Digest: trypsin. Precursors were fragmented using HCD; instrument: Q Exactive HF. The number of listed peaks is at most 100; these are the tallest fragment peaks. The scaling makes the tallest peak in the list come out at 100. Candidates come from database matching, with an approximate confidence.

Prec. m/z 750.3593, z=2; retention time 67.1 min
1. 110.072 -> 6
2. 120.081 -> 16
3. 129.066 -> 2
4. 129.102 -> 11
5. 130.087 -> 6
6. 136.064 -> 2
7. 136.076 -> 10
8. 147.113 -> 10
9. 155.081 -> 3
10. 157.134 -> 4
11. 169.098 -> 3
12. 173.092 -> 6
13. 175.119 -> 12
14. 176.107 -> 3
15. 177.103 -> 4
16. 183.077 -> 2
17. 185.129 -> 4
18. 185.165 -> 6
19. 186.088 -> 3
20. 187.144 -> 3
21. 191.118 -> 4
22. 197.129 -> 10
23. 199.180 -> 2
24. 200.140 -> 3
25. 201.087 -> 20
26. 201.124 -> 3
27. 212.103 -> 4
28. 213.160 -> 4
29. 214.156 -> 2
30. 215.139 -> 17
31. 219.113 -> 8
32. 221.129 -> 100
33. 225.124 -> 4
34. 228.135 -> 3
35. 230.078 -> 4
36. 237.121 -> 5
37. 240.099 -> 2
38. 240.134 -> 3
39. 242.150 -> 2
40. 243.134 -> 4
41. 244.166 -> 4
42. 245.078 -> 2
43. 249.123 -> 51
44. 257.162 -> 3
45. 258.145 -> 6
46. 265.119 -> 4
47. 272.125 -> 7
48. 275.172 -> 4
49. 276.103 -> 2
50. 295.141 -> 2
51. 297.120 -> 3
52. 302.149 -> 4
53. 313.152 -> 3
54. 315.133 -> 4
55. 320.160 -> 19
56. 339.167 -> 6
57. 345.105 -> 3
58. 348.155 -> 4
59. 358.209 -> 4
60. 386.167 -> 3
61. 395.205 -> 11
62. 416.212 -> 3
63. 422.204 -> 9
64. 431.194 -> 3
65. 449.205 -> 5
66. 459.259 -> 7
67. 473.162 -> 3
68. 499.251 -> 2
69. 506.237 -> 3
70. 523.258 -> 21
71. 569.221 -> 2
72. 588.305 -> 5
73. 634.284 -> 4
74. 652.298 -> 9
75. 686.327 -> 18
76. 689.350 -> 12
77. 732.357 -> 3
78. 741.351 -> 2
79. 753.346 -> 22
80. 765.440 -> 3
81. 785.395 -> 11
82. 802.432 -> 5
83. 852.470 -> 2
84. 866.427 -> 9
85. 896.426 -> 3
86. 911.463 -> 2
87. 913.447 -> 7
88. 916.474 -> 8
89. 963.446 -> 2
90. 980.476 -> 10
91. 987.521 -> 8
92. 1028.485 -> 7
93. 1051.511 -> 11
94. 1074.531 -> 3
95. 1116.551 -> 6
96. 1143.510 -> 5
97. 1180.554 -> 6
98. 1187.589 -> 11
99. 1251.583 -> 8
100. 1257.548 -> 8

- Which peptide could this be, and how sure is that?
  TFAEANLTETM(+15.99)QK
ID confidence: firm

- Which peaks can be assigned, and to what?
    120.081 Imm-F
  129.102 y(1)-H2O
  130.087 y(1)-NH3
  147.113 y(1)
  173.092 int. AE-CO
  183.077 int. AE-H2O
  186.088 int. AN
  187.144 int. LT-CO
  191.118 int. FA-CO
  197.129 int. LT-H2O
  200.140 int. NL-CO
  201.087 int. AE
  215.139 int. LT
  219.113 int. FA
  221.129 a(2)
  228.135 int. NL
  249.123 b(2)
  257.162 y(2)-H2O
  258.145 y(2)-NH3
  272.125 int. AEA
  275.172 y(2)
  276.103 int. M(+15.99)Q
  297.120 int. EAN-H2O
  302.149 b(3)-H2O
  315.133 int. EAN
  320.160 b(3)
  348.155 int. FAE
  358.209 y(3)-CH4SO
  386.167 int. AEAN
  422.204 y(3)
  431.194 b(4)-H2O
  449.205 b(4)
  459.259 y(4)-CH4SO
  523.258 y(4)
  634.284 b(6)
  652.298 y(5)
  689.350 y(6)-CH4SO
  741.351 p-H2O^2
  753.346 y(6)
  802.432 y(7)-CH4SO
  866.427 y(7)
  916.474 y(8)-CH4SO
  963.446 y(8)-NH3
  980.476 y(8)
  1051.511 y(9)
  1116.551 y(10)-CH4SO
  1180.554 y(10)
  1187.589 y(11)-CH4SO
  1251.583 y(11)

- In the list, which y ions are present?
  y1, y2, y3, y4, y5, y6, y7, y8, y9, y10 and y11.